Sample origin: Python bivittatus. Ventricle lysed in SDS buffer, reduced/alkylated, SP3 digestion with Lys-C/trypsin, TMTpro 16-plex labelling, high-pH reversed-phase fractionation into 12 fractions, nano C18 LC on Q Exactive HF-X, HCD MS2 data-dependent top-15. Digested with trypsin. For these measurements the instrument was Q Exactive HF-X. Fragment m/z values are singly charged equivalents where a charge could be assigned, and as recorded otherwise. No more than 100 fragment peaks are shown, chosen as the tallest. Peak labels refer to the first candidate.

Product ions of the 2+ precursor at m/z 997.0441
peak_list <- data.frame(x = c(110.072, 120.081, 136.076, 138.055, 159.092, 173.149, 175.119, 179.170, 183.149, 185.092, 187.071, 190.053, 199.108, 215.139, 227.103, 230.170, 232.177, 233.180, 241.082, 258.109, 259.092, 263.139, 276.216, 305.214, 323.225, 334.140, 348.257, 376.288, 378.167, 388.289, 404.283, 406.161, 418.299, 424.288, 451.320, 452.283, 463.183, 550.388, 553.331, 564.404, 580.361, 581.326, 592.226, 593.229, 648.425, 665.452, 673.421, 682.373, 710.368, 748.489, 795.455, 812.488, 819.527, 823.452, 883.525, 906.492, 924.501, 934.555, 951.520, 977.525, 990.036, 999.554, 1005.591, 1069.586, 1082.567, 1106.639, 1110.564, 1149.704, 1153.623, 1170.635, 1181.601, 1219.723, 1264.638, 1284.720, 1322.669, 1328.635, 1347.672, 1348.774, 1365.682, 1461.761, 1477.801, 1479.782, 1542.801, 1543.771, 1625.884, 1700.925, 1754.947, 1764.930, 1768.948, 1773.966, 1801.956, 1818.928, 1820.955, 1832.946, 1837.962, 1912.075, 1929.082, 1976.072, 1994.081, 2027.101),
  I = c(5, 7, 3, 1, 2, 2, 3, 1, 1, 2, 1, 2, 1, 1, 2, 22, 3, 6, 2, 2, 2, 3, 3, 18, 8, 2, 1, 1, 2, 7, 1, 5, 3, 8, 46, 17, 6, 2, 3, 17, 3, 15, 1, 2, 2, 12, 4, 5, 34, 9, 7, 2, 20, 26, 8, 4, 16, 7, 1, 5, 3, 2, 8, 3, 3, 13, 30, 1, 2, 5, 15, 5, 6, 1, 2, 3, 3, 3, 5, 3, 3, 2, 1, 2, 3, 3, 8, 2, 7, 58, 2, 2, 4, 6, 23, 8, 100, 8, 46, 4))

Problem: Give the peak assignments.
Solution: 451.320 -> y1 | 710.368 -> b3 | 1110.564 -> b7 | 823.452 -> b4 | 819.527 -> y5-CH4SO | 305.214 -> tag ion | 452.283 -> b1 | 564.404 -> y2 | 924.501 -> b5 | 1181.601 -> b8 | 581.326 -> b2 | 1106.639 -> y8-CH4SO | 665.452 -> y3 | 748.489 -> y4-CH4SO | 1005.591 -> y7-CH4SO | 424.288 -> a1 | 883.525 -> y5 | 934.555 -> y6-CH4SO | 120.081 -> imm F | 795.455 -> y4-NH3 | 1264.638 -> b9-CH4SO | 1170.635 -> y8 | 1365.682 -> b10-CH4SO | 977.525 -> b6-H2O | 1219.723 -> y9-CH4SO | 682.373 -> a3 | 906.492 -> b5-H2O | 1477.801 -> y11-CH4SO | 1069.586 -> y7 | 1328.635 -> b9 | 553.331 -> a2 | 1348.774 -> y10-CH4SO | 1082.567 -> a7 | 812.488 -> y4 | 648.425 -> y3-NH3 | 258.109 -> ADA internal

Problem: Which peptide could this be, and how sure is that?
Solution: (+304.21)-FEEITADAM(+15.99)TLK(+304.21)
Certainty: confident, 99%

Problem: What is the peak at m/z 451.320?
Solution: m/z 451.320 is y1: the last residue (K), charge 1+.